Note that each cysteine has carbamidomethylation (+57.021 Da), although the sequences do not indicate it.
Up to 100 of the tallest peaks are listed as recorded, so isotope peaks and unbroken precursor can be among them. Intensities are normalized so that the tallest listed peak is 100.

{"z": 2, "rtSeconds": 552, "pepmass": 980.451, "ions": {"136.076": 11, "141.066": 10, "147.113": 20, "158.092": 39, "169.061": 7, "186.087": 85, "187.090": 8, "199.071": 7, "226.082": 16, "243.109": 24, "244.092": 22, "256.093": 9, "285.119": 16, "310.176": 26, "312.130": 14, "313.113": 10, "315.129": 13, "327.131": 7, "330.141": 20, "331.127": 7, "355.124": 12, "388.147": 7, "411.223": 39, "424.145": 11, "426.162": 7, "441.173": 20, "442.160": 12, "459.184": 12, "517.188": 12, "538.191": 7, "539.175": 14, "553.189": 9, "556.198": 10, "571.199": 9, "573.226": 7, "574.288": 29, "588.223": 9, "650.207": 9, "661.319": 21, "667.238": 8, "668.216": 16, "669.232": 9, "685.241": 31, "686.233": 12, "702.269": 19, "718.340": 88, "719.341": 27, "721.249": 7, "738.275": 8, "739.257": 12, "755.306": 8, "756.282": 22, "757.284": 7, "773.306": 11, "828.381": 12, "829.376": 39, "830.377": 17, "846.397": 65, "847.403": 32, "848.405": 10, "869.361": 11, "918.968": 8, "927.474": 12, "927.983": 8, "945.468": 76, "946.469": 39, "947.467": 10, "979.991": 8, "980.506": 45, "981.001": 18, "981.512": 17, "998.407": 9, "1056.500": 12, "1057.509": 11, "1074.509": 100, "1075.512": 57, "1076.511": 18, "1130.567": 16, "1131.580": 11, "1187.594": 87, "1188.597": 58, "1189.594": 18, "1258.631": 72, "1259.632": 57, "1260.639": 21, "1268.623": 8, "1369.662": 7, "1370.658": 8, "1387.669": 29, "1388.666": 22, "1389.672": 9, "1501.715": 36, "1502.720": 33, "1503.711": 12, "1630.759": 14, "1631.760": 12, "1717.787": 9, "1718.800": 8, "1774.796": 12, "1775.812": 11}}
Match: NAGSENEALEVQGSYTYK (prob. 0.50) or NAGSENEAIEVQGSYTYK (prob. 0.50)
Precursor neutral mass: 1958.887 Da
Assigned peaks (best match): y9 (1074.509); y6 (718.340); y10 (1187.594); b2 (186.087); y8 (945.468); y11 (1258.631); y7 (846.397); y10 iso1 (1188.597); y9 iso1 (1075.512); y11 iso1 (1259.632); a2 (158.092); y7-NH3 (829.376); y8 iso1 (946.469); y3 (411.223); y13 (1501.715); y13 iso1 (1502.720); y7 iso1 (847.403); b7-NH3 (685.241); y12 (1387.669); y4 (574.288); y6 iso1 (719.341); y2 (310.176); b3 (243.109); y12 iso1 (1388.666); int EN (244.092); b8-NH3 (756.282); y11 iso2 (1260.639); y5 (661.319); b5-H2O (441.173); y1 (147.113); b4 (330.141); b7 (702.269); y9 iso2 (1076.511); y10 iso2 (1189.594); y7-NH3 iso1 (830.377); b3-NH3 (226.082); y14 (1630.759); b4-H2O (312.130); int NEA (315.129); b5 (459.184); y7-H2O (828.381); y13 iso2 (1503.711); b5-NH3 (442.160); y14 iso1 (1631.760); y9-H2O (1056.500); b9-NH3 (869.361); y9-H2O iso1 (1057.509); b8 (773.306); imm(Y) (136.076); y7 iso2 (848.405); b4-NH3 (313.113); y8 iso2 (947.467); b6-NH3 (556.198); b10-NH3 (998.407); y15 (1717.787); y12 iso2 (1389.672); y15 iso1 (1718.800); b2 iso1 (187.090); y12-NH3 (1370.658); y12-H2O (1369.662); b2-NH3 (169.061); b6 (573.226); int SEN (331.127); int GSEN (388.147); b8-NH3 iso1 (757.284)

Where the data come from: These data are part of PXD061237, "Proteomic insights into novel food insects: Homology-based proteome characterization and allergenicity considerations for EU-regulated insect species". Experimental condition: material: dried whole insect powder. The peptides result from digestion with trypsin. Acquisition instrument: Q Exactive HF.